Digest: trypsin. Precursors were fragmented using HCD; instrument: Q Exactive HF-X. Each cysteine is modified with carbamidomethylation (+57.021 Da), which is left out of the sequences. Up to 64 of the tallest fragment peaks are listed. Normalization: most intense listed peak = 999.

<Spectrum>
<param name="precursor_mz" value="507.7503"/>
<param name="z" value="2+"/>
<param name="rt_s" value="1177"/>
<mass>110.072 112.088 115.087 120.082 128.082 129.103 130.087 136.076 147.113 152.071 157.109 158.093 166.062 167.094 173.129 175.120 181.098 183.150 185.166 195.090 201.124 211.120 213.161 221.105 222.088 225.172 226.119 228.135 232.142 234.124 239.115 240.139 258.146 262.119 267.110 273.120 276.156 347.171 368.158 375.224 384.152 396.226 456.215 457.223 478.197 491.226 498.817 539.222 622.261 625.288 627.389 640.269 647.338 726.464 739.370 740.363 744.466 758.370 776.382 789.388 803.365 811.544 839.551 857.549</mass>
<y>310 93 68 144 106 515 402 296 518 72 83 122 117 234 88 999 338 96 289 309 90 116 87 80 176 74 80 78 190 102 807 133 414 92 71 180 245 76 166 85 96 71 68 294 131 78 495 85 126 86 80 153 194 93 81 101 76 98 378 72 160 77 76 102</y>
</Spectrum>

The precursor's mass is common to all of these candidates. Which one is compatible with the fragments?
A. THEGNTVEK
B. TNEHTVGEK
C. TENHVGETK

A fits best. The b and y ions that match come to 10 for A, 3 for B and 2 for C.

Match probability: 99%
Peak labels: 239.12 (b_2), 147.11 (y_1), 129.10 (y_1-18), 258.15 (y_2-18), 130.09 (y_1-17), 776.38 (y_7), 110.07 (immonium H), 457.22 (y_8(2+)), 276.16 (y_2), 647.34 (y_6), 273.12 (int. GNT), 368.16 (b_3), 640.27 (b_6), 622.26 (b_6-18), 211.12 (a_2), 758.37 (y_7-18), 539.22 (b_5), 375.22 (y_3), 221.11 (b_2-18)